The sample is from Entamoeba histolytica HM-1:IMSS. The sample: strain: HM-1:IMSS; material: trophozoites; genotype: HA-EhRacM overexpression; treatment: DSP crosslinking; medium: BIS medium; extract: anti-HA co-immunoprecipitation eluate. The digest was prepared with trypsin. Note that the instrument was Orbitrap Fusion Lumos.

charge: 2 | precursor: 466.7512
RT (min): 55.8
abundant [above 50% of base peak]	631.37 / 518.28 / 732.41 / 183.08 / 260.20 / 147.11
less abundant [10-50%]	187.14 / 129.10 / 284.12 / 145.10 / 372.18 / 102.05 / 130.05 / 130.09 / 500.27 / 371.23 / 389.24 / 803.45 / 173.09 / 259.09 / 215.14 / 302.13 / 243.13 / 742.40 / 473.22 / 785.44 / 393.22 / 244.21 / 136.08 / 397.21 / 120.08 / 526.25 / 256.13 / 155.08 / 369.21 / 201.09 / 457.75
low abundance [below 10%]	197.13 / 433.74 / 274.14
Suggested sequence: [Acetyl]-SATIEELK
Assignment confidence: 0.99
Mods: acetylation on the N-terminus
Chemical formula: C40H69N9O16
Calculated mass: 931.4862 Da
Explained intensity: 88%
Backbone bonds with an ion: 7 of 7
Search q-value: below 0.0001
Interpreted peaks: 102.05 = a1 | 129.10 = y1-H2O | 130.05 = b1 | 130.09 = y1-NH3 | 147.11 = y1 | 173.09 = a2 | 183.08 = b2-H2O | 187.14 = internal TI-CO | 197.13 = internal TI-H2O | 201.09 = b2 | 215.14 = internal TI | 243.13 = internal IE | 259.09 = internal EE | 260.20 = y2 | 274.14 = a3 | 284.12 = b3-H2O | 302.13 = b3 | 371.23 = y3-H2O | 372.18 = internal IEE | 389.24 = y3 | 393.22 = y7-H2O++ | 397.21 = b4-H2O | 457.75 = prec-H2O++ | 473.22 = internal TIEE | 500.27 = y4-H2O | 518.28 = y4 | 526.25 = b5-H2O | 631.37 = y5 | 732.41 = y6 | 785.44 = y7-H2O | 803.45 = y7